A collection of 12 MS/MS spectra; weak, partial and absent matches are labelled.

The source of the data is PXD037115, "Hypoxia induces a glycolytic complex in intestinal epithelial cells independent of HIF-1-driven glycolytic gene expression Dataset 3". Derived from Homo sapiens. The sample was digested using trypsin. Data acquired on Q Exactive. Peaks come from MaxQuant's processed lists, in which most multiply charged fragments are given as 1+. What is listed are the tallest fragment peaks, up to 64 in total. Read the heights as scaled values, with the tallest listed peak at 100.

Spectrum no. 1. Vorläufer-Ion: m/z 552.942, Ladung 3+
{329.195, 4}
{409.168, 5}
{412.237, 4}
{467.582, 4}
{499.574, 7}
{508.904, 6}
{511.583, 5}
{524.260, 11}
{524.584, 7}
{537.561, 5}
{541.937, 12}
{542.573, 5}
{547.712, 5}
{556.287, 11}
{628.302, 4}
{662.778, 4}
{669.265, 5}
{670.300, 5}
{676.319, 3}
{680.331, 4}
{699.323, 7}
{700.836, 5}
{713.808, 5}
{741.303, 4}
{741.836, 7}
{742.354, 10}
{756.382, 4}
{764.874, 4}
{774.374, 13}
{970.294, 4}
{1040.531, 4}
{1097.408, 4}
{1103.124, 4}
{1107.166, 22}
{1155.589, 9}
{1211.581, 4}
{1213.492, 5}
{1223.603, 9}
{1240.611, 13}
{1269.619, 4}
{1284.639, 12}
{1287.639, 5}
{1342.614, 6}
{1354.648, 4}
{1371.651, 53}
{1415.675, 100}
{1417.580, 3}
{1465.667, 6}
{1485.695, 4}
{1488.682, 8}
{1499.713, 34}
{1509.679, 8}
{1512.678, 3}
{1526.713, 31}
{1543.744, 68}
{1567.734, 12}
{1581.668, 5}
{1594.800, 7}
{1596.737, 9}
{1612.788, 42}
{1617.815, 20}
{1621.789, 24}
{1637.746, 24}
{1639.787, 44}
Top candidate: unknown

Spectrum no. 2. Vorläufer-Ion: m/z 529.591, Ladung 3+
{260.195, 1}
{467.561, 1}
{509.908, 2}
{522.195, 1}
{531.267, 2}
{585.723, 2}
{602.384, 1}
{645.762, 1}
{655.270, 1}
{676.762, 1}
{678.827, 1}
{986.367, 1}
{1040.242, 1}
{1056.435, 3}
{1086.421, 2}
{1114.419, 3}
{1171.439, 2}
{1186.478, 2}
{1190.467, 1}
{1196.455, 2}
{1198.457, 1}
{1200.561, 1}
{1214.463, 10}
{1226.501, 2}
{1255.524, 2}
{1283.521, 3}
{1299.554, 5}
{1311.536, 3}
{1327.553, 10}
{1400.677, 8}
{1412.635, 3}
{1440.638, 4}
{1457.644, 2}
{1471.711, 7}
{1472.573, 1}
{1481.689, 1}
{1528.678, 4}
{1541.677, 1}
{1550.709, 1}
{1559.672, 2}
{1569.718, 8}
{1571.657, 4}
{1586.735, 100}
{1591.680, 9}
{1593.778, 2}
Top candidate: DASLMVTNDGATILK + a potassium ion in place of a proton (+37.956 Da) (site open)
Certainty: 90%
Assigned peaks:
- 260.20: y2
- 602.38: y6
- 1200.56: y11
- 1400.68: y13
- 467.56: y13^3
- 1471.71: y14
- 1214.46: b12
- 1327.55: b13
- 1440.64: b14
- 1196.46: b12-H2O
- 1186.48: a12
- 1299.55: a13
- 1412.64: a14
- 1586.74: prec

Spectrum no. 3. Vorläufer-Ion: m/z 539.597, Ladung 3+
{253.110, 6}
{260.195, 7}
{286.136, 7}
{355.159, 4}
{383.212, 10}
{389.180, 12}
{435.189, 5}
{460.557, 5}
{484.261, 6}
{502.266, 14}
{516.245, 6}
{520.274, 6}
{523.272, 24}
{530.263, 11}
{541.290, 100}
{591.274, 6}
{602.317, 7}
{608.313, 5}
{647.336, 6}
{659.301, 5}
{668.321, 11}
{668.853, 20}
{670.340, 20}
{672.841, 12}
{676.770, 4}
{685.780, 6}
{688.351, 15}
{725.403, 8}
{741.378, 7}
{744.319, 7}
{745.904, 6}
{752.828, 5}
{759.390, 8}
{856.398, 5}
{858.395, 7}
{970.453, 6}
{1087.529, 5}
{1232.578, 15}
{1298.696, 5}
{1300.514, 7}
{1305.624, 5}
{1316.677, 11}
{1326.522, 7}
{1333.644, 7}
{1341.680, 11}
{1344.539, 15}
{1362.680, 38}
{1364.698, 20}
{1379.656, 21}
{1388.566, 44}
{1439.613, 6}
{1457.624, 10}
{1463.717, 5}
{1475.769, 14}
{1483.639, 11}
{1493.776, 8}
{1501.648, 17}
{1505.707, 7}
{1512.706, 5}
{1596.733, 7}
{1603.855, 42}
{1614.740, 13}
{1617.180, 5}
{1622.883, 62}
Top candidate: LGDVYVND[Dehydrated]AFGTAHR
Certainty: 90%
Assigned peaks:
- 383.21: y3
- 484.26: y4
- 541.29: y5
- 688.35: y6
- 759.39: y7
- 856.40: y8
- 970.45: y9
- 1232.58: y11
- 286.14: b3
- 647.34: b6
- 858.40: b8
- 1305.62: b13
- 523.27: y5-H2O
- 670.34: y6-H2O
- 741.38: y7-H2O
- 530.26: b5-H2O
- 435.19: int GDVY

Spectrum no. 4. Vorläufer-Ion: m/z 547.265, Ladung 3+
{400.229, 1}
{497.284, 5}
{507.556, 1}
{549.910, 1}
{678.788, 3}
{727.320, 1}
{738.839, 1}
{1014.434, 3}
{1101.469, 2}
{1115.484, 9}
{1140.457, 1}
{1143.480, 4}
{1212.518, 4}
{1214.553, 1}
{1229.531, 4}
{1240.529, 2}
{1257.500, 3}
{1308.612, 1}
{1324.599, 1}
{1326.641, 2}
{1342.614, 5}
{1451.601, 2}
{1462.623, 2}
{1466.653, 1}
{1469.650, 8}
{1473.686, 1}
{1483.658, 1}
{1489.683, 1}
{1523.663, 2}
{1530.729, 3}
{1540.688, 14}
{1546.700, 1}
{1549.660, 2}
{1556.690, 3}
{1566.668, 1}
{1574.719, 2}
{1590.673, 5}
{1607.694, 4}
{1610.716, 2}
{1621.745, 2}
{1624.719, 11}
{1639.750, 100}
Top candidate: VALVYGQMNEPPGAR plus a potassium ion in place of a proton (+37.956 Da), site not determined
Certainty: 40%
Assigned peaks:
- 400.23: y4
- 497.28: y5
- 1257.50: y11
- 678.79: y12^2
- 1469.65: y13
- 1540.69: y14
- 1143.48: b10
- 1240.53: b11
- 1523.66: y14-NH3
- 1115.48: a10
- 1639.75: prec

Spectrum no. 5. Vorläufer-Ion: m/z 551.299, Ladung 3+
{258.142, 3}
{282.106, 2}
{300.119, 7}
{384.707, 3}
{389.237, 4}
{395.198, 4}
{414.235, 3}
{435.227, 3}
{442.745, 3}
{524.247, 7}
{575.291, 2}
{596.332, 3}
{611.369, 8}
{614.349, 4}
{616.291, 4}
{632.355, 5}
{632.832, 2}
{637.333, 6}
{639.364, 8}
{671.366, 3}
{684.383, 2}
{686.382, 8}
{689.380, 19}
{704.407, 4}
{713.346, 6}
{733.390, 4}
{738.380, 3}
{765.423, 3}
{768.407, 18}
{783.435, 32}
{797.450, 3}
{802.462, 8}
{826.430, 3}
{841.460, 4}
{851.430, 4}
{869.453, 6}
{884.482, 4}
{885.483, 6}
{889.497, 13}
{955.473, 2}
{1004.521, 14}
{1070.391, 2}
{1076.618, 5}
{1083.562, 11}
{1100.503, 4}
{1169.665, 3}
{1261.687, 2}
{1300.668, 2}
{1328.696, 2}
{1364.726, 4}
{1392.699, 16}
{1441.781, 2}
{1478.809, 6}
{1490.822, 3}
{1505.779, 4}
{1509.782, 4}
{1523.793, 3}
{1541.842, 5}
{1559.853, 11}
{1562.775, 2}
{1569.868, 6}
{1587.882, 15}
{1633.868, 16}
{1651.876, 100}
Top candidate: no reliable match

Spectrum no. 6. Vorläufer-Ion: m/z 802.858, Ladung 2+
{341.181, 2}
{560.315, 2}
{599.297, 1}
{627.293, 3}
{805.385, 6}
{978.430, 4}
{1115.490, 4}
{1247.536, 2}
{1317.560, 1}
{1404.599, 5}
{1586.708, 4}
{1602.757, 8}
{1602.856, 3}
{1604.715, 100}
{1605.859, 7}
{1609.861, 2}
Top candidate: TVSAMHGDMDQKER
Certainty: 90%
Assigned peaks:
- 560.32: y4
- 978.43: y8
- 1115.49: y9
- 1317.56: y11
- 1404.60: y12
- 627.29: b6
- 341.18: b4-H2O
- 599.30: a6
- 1604.72: prec

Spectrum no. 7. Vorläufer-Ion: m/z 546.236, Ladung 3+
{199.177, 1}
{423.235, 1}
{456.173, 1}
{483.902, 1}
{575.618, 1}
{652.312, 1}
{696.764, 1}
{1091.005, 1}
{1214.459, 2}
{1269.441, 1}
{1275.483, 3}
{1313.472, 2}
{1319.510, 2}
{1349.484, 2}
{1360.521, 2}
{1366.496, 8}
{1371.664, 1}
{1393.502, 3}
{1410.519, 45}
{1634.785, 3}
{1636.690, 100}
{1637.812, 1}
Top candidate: no reliable match

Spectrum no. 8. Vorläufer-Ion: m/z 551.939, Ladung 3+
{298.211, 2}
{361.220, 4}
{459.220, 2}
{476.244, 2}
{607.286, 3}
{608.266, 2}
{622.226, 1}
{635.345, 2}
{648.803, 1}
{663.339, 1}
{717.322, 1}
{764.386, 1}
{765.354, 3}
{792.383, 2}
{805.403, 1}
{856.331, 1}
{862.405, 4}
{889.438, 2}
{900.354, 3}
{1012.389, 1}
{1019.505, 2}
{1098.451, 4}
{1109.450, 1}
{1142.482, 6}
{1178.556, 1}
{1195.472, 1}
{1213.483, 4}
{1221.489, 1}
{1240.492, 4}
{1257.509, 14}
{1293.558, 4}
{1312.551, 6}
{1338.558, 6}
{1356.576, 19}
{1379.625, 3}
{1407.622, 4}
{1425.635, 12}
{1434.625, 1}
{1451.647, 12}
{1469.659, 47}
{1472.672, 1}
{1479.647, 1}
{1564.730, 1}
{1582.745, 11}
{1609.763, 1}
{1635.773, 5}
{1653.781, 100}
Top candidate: AILVDLEPGTMDSVR plus a potassium ion in place of a proton (+37.956 Da), site not determined
Certainty: 90%
Assigned peaks:
- 361.22: y3
- 476.24: y4
- 607.29: y5
- 765.35: y7
- 862.41: y8
- 1142.48: y10
- 1257.51: y11
- 1356.58: y12
- 1469.66: y13
- 1582.75: y14
- 298.21: b3
- 792.38: b7
- 889.44: b8
- 1178.56: b11
- 1293.56: b12
- 459.22: y4-NH3
- 1240.49: y11-NH3
- 1338.56: y12-H2O
- 1451.65: y13-H2O
- 1564.73: y14-H2O
- 764.39: a7
- 1653.78: prec

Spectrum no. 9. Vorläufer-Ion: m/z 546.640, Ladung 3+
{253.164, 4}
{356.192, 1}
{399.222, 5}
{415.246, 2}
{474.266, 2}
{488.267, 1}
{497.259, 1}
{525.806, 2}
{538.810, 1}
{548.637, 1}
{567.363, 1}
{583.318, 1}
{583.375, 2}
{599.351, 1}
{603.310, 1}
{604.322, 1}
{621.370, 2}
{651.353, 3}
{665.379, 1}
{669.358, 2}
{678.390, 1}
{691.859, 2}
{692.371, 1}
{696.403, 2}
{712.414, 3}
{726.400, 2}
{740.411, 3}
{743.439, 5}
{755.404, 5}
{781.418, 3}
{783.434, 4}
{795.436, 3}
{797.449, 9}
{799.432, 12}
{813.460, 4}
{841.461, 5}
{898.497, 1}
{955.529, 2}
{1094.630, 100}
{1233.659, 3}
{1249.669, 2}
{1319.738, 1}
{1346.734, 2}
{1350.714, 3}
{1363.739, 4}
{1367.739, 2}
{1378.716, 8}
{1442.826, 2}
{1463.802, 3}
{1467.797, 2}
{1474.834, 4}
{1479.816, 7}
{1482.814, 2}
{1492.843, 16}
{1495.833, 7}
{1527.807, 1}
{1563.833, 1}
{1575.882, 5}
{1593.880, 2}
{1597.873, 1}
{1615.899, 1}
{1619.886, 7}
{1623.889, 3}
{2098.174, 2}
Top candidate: unassigned

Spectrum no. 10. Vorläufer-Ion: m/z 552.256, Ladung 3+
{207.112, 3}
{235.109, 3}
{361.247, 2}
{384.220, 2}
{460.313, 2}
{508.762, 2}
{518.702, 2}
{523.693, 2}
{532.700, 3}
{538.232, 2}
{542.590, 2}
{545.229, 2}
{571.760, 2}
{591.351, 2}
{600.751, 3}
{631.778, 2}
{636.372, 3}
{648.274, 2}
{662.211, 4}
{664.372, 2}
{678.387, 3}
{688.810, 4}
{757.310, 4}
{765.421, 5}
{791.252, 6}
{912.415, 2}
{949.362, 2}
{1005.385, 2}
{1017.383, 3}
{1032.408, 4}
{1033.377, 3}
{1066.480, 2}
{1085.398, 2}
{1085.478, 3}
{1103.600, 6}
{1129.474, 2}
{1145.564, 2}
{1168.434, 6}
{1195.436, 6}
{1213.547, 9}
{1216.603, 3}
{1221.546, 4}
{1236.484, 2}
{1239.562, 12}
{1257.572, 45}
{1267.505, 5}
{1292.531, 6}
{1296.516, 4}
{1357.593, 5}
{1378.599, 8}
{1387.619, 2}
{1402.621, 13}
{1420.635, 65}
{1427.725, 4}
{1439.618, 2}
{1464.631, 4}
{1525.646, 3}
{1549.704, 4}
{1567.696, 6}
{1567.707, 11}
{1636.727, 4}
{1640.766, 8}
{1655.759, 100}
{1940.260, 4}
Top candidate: SFYPEEVSSMVLTK with a potassium ion in place of a proton (+37.956 Da) (unlocalised)
Certainty: 90%
Assigned peaks:
- 361.25: y3
- 460.31: y4
- 591.35: y5
- 678.39: y6
- 765.42: y7
- 1257.57: y11
- 1420.64: y12
- 1567.71: y13
- 235.11: b2
- 662.21: b5
- 791.25: b6
- 1195.44: b10
- 571.76: y10-H2O^2
- 1239.56: y11-H2O
- 1402.62: y12-H2O
- 1549.70: y13-H2O
- 207.11: a2

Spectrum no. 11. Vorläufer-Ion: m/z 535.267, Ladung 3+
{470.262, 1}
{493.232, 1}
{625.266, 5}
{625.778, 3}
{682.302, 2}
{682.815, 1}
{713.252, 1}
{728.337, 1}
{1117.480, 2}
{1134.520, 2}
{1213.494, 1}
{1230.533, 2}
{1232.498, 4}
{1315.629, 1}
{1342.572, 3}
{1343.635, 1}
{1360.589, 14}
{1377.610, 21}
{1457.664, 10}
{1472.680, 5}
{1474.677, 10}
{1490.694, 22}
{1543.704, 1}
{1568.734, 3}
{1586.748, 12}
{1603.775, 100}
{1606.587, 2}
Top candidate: unknown

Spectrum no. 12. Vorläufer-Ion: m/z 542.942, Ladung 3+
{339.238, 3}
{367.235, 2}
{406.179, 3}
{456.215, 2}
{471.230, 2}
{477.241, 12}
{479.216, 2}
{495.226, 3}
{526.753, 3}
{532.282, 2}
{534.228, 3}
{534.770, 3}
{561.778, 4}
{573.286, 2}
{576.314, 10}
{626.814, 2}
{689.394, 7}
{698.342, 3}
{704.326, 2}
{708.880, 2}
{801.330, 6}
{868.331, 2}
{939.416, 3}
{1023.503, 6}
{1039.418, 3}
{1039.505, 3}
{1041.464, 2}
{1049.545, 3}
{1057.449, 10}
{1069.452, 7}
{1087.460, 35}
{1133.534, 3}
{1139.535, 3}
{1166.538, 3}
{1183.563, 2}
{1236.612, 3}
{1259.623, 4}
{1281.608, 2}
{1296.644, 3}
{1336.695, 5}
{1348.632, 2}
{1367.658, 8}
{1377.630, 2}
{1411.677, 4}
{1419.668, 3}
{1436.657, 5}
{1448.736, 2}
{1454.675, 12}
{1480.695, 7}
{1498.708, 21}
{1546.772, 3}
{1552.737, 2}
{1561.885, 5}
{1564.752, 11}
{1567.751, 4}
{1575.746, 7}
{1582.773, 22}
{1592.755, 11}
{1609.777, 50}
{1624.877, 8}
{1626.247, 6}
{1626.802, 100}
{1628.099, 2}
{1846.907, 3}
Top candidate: KSDIDEIVLVGGSTR with a potassium ion in place of a proton (+37.956 Da); the site is not settled
Certainty: 90%
Assigned peaks:
- 477.24: y5
- 576.31: y6
- 689.39: y7
- 534.77: y10^2
- 1183.56: y11
- 1296.64: y12
- 1411.68: y13
- 471.23: y13^3
- 1498.71: y14
- 1166.54: y11-NH3
- 1480.70: y14-H2O
- 1133.53: b10-NH3
- 1626.80: prec